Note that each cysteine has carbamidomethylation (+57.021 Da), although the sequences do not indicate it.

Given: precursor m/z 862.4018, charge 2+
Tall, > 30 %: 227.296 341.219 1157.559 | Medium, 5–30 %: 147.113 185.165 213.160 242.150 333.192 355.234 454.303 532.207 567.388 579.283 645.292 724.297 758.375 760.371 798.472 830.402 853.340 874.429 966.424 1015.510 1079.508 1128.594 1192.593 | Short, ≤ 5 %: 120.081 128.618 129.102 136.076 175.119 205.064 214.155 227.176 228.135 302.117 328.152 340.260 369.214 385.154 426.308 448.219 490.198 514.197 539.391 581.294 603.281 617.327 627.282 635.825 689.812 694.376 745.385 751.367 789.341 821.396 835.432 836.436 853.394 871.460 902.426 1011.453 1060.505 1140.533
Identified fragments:
ion	m/z
y1+	147.113
y2+	333.192
y3+	448.219
y5+	724.297
y6+	853.340
y7+	966.424
y8+	1079.508
y9+	1192.593
y12++	760.371
b2+	205.064
b3+	302.117
b5+	532.207
b6+	645.292
b7+	758.375
b8+	871.460
y1-H2O+	129.102
y6-CH4SO+	789.341
y7-CH4SO+	902.426
y8-CH4SO+	1015.510
y9-CH4SO+	1128.594
y12-H2O++	751.367
b4-H2O+	385.154
b5-H2O+	514.197
b6-CH4SO+	581.294
b6-H2O+	627.282
b7-CH4SO+	694.376
p-CH4SO++	830.402
p-H2O++	853.394
internal PTE	328.152
internal LLI	340.260
Suggested sequence: M(ox)GPTELLIEM(ox)EDWK
Confidence: 99%
Mods: oxidation on M1 and oxidation on M10
Molecular formula: C75H118N16O26S2
Theoretical neutral mass: 1722.7845 Da
Share of listed intensity explained: 39%
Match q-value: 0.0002
Probably co-isolated: IVQILPWEQNEQVK, charge 2, m/z 862.47; its peaks: b2+ 213.160, b3+ 341.219, b4+ 454.303, b5+ 567.388, y5+ 617.327, y6+ 745.385, y7+ 874.429, y8+ 1060.505, y9+ 1157.559

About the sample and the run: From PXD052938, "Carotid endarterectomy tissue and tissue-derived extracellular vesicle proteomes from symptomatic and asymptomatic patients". Sample: Homo sapiens. Proteolysis was carried out with trypsin. MS/MS on Orbitrap Exploris 480, fragmentation by HCD.